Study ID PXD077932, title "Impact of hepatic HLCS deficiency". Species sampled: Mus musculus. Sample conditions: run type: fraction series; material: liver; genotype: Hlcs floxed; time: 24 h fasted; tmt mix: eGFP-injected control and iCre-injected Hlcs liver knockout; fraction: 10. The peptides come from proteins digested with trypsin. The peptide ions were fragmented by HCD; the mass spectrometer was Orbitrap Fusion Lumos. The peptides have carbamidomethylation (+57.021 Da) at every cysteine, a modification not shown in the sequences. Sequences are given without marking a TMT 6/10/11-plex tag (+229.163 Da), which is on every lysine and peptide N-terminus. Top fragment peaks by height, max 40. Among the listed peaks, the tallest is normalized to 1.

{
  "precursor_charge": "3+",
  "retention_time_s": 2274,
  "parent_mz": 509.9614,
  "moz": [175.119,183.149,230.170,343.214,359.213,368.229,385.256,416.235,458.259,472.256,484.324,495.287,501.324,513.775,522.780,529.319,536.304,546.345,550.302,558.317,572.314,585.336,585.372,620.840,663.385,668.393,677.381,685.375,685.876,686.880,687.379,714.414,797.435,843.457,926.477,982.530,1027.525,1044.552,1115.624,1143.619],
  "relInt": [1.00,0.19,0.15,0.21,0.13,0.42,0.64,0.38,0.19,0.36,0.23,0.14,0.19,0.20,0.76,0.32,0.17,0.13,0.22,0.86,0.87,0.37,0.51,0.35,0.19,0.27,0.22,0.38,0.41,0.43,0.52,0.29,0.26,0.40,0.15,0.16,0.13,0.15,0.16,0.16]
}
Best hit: EGIREETVPLR
Match probability: 0.99
Mods: only the fixed ones | Calculated mass: 1526.8619 Da | Bond coverage: 10 of 10 | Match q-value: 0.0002 | Protein match: Proteasome subunit beta type-1 (Psmb1, O09061) | Position in protein: 228-238 | Organism: Mus musculus | Residues whose order the peaks leave open: none
What each peak is: [(175.119, "y1"), (385.256, "y3"), (484.324, "y4"), (585.372, "y5"), (714.414, "y6"), (843.457, "y7"), (585.336, "y10++"), (359.213, "b1"), (416.235, "b2"), (529.319, "b3"), (343.214, "b4++"), (472.256, "b6++"), (1044.552, "b7"), (522.780, "b7++"), (1143.619, "b8"), (572.314, "b8++"), (620.840, "b9++"), (677.381, "b10++"), (368.229, "y3-NH3"), (982.530, "y8-NH3"), (668.393, "b4-NH3"), (797.435, "b5-NH3"), (926.477, "b6-NH3"), (1027.525, "b7-NH3"), (513.775, "b7-H2O++"), (501.324, "a3"), (1115.624, "a8"), (230.170, "cleaved tag")]